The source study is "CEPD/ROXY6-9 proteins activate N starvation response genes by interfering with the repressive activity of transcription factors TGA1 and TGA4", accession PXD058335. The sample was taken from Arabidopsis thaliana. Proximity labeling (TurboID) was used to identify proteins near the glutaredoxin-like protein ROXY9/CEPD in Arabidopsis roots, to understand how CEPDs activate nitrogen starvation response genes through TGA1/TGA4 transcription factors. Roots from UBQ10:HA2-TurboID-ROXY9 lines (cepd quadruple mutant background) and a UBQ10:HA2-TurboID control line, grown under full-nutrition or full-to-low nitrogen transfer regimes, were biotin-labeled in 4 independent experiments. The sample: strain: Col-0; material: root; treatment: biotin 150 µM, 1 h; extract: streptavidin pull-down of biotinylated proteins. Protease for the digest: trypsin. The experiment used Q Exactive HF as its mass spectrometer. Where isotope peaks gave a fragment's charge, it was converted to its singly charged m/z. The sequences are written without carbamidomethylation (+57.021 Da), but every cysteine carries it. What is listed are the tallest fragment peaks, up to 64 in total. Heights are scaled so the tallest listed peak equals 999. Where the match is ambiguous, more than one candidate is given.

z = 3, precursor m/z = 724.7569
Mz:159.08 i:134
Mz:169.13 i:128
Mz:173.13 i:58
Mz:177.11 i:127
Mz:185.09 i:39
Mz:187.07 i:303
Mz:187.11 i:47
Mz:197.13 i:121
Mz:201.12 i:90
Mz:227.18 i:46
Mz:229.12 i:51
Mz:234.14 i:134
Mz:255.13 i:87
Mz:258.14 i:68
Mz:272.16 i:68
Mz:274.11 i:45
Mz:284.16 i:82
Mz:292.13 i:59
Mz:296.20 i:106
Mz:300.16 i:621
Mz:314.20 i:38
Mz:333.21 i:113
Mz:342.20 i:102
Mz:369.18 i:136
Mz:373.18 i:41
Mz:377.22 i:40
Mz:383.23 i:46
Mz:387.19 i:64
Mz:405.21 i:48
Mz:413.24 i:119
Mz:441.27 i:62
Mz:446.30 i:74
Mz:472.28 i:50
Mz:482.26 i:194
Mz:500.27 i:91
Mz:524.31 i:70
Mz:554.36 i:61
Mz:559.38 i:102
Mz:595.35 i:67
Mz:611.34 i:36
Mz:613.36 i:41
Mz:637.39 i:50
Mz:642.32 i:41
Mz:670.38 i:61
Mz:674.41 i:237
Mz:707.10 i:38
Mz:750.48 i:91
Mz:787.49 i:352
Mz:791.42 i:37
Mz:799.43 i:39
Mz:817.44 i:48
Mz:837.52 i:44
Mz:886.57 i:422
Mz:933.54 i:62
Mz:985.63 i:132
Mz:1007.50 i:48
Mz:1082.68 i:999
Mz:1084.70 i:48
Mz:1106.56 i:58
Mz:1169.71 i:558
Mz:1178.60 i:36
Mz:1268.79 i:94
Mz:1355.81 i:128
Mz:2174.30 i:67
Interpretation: DALLSLGFSVSPVVLDLLVSK
How sure: firm, 99%
Chemical formula: C101H170N22O30; Theoretical neutral mass: 2171.2453 Da; Mass error: +1.6 ppm; Share of listed intensity explained: 84%; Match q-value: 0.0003; Neutral mass: 2171.249 Da; Order taken from the database: D1-A2, S20-K21
Identified fragments: 234.14 -> y2; 333.21 -> y3; 446.30 -> y4; 559.38 -> y5; 674.41 -> y6; 787.49 -> y7; 886.57 -> y8; 985.63 -> y9; 1082.68 -> y10; 1169.71 -> y11; 1268.79 -> y12; 1355.81 -> y13; 187.07 -> b2; 300.16 -> b3; 413.24 -> b4; 500.27 -> b5; 613.36 -> b6; 670.38 -> b7; 817.44 -> b8; 482.26 -> b5-H2O; 595.35 -> b6-H2O; 799.43 -> b8-H2O; 159.08 -> a2; 272.16 -> a3; 472.28 -> a5; 169.13 -> PV-CO internal; 173.13 -> LS-CO internal; 185.09 -> SP internal; 187.11 -> SV internal; 197.13 -> PV internal; 201.12 -> LS internal; 227.18 -> LL internal; 229.12 -> LD internal; 258.14 -> SLG internal; 284.16 -> VSP internal; 292.13 -> GFS internal; 296.20 -> PVV internal; 342.20 -> LDL internal; 383.23 -> VSPV internal; 405.21 -> SLGF internal; 441.27 -> VLDL internal; 524.31 -> PVVLD internal; 637.39 -> PVVLDL internal